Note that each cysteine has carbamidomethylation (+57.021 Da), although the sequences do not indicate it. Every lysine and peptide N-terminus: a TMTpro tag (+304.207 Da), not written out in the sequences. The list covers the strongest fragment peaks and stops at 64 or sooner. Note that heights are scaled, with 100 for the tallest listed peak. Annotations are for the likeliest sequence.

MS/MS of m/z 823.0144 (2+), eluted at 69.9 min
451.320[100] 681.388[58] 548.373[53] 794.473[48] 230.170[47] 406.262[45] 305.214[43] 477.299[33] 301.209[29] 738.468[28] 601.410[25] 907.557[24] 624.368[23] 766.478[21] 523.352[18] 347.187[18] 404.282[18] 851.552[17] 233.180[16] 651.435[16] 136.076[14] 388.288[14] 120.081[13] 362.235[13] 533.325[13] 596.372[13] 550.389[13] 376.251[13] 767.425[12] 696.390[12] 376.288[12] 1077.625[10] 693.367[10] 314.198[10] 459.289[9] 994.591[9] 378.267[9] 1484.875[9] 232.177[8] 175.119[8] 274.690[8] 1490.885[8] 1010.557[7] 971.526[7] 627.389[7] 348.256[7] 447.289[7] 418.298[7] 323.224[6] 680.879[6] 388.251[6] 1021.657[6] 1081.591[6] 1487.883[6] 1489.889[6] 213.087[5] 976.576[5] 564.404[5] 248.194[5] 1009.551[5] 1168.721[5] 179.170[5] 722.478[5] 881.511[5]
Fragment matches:
y1 451.32
y2 550.39
y3 651.44
y4 738.47
y5 851.55
y7 1021.66
y8 1168.72
b1 406.26
b2 477.30
b3 624.37
b4 681.39
b5 794.47
b6 907.56
b7 994.59
b2-H2O 459.29
b7-H2O 976.58
b8-H2O 1077.63
a1 378.27
a3 596.37
a5 766.48
imm. F 120.08
tag ion 305.21
Possible sequences:
  TAFGIISTVK [very high, 99%]
Modifications: only the fixed ones
Formula: C64[13C]14H131N13[15N]4O20
Mass error: +2.1 ppm
Share of listed intensity explained: 52%
Protein match: Ribonuclease P/MRP subunit p30 (Rpp30, A0A8I6AG83)
Position in protein: 272-281
Taxon: Rattus norvegicus
Neutral mass: 1644.014 Da
Order taken from the database: none

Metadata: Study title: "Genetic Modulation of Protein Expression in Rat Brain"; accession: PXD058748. The specimen is from Rattus norvegicus. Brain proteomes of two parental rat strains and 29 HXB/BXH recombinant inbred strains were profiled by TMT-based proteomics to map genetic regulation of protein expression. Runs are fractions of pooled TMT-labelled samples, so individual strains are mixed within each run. Recorded for this sample: material: whole brain. Protease used: trypsin. Mass spectrometer: Orbitrap Fusion. Fragmentation method: HCD.